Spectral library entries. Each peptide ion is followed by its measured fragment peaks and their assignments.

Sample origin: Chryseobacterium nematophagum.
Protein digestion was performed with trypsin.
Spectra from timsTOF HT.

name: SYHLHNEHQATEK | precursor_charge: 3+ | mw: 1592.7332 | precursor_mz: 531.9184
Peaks
m/z:279.0701 RelativeIntensity:15
m/z:316.1486 RelativeIntensity:14
m/z:322.1770 RelativeIntensity:19
m/z:339.1713 RelativeIntensity:17
m/z:363.1904 RelativeIntensity:13
m/z:370.1600 RelativeIntensity:15
m/z:388.1526 RelativeIntensity:13
m/z:388.1609 RelativeIntensity:14 annotation:b3
m/z:389.1680 RelativeIntensity:15
m/z:400.6613 RelativeIntensity:13
m/z:401.6763 RelativeIntensity:13
m/z:411.8626 RelativeIntensity:13
m/z:422.8587 RelativeIntensity:13
m/z:434.5339 RelativeIntensity:17
m/z:442.5492 RelativeIntensity:13
m/z:448.7097 RelativeIntensity:13
m/z:448.9245 RelativeIntensity:14
m/z:449.2207 RelativeIntensity:33
m/z:453.2000 RelativeIntensity:22
m/z:474.1932 RelativeIntensity:16
m/z:484.1638 RelativeIntensity:17
m/z:499.9049 RelativeIntensity:13
m/z:501.2389 RelativeIntensity:37 annotation:b4
m/z:502.9109 RelativeIntensity:14 annotation:y12+++
m/z:503.2631 RelativeIntensity:17
m/z:525.8647 RelativeIntensity:18
m/z:526.5599 RelativeIntensity:18
m/z:526.5804 RelativeIntensity:13
m/z:527.2442 RelativeIntensity:12
m/z:538.7462 RelativeIntensity:12 annotation:y9-NH3++
m/z:547.2565 RelativeIntensity:49 annotation:y9++
m/z:560.2725 RelativeIntensity:19
m/z:560.7639 RelativeIntensity:13
m/z:576.3015 RelativeIntensity:12 annotation:y5
m/z:577.3033 RelativeIntensity:14
m/z:582.7644 RelativeIntensity:20
m/z:587.2490 RelativeIntensity:14
m/z:603.7935 RelativeIntensity:30 annotation:y10++
m/z:603.8103 RelativeIntensity:14
m/z:608.7795 RelativeIntensity:18
m/z:616.2701 RelativeIntensity:14
m/z:629.3009 RelativeIntensity:14
m/z:650.7978 RelativeIntensity:31 annotation:b11-H2O++
m/z:672.8181 RelativeIntensity:47
m/z:713.3658 RelativeIntensity:14 annotation:y6
m/z:714.3500 RelativeIntensity:14
m/z:724.8521 RelativeIntensity:17
m/z:739.3755 RelativeIntensity:16
m/z:741.3777 RelativeIntensity:14
m/z:789.8615 RelativeIntensity:14
m/z:804.3602 RelativeIntensity:22
m/z:840.3403 RelativeIntensity:14
m/z:842.4011 RelativeIntensity:14 annotation:y7
m/z:881.3766 RelativeIntensity:23 annotation:b7
m/z:947.4042 RelativeIntensity:14
m/z:1019.4553 RelativeIntensity:20
m/z:1061.4586 RelativeIntensity:32
m/z:1093.5011 RelativeIntensity:97 annotation:y9
m/z:1146.5105 RelativeIntensity:46 annotation:b9
m/z:1207.5743 RelativeIntensity:38
m/z:1217.5491 RelativeIntensity:47 annotation:b10
m/z:1343.6522 RelativeIntensity:100 annotation:y11
m/z:1592.7860 RelativeIntensity:59
m/z:1594.7563 RelativeIntensity:80
Estimated confidence: 0.99